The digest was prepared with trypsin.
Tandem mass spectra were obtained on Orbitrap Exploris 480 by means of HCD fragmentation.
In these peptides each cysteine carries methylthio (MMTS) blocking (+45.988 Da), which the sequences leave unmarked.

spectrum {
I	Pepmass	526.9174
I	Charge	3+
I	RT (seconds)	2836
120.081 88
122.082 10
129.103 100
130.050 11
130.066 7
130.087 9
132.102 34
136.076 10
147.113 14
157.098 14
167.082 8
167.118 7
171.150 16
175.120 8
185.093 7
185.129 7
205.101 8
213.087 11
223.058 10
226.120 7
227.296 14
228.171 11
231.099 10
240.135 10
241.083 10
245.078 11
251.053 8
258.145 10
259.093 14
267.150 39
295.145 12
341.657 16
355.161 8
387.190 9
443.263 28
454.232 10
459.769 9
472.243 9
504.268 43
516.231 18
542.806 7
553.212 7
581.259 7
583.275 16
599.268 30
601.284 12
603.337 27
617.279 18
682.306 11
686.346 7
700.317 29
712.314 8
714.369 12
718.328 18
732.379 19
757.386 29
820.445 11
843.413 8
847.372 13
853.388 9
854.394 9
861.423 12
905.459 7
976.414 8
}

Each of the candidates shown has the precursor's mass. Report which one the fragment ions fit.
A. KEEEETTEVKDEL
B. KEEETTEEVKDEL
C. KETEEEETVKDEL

B, peptide KEEETTEEVKDEL.

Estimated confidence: 0.99
Peak annotations: {"y(1)": 132.102, "y(4)": 504.268, "y(5)": 603.337, "y(6)": 732.379, "y(7)": 861.423, "b(2)": 258.145, "b(3)": 387.190, "b(4)": 516.231, "b(5)": 617.279, "b(6)": 718.328, "b(7)": 847.372, "b(8)": 976.414, "y(6)-H2O": 714.369, "y(7)-H2O": 843.413, "b(2)-H2O": 240.135, "b(3)-H2O++": 185.093, "b(5)-H2O": 599.268, "b(6)-H2O": 700.317, "int EVKD": 472.243}